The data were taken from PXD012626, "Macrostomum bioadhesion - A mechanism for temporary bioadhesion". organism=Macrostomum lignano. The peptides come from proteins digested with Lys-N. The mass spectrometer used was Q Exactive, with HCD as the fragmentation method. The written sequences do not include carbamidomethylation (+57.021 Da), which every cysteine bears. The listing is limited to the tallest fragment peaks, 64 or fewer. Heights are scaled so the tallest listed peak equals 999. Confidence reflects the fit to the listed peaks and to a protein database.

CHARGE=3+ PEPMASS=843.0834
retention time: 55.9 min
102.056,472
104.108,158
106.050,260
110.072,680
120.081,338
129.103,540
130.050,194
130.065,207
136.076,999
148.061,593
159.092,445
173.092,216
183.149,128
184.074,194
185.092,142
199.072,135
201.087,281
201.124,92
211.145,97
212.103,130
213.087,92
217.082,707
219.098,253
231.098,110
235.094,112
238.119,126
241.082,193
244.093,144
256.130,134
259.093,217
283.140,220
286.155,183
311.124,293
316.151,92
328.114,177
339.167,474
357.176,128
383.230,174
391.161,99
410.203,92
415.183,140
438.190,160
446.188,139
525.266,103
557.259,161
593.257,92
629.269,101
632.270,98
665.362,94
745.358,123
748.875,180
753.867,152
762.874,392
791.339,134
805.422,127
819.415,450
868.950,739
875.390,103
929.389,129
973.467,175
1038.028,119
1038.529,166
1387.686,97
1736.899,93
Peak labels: 106.050 (y1), 235.094 (y2), 791.339 (y8), 632.270 (b5), 745.358 (b6), 973.467 (b8), 1387.686 (b12), 762.874 (b13^2+), 819.415 (b14^2+), 1736.899 (b15), 868.950 (b15^2+), 217.082 (y2-H2O), 211.145 (b2-NH3), 753.867 (b13-H2O^2+), 1038.028 (b19-H2O^2+), 1038.529 (b19-NH3^2+), 238.119 (int. PSA-H2O), 256.130 (int. PSA), 316.151 (int. LDS), 357.176 (int. PSAT), 557.259 (int. PSATAE), 102.056 (imm(E)), 110.072 (imm(H))
Rank 1: KVCEDILDVLDSHLVPSATAEES
Chance of being right: 0.90
Next best: none found
Formula: C107H175N27O41S
Matched intensity: 39%
Bond coverage: 9 of 22
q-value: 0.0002
Precursor neutral mass: 2526.228 Da
Order not fixed by the main ion series: K1-D5, L7-D8, V9-S12, P16-E21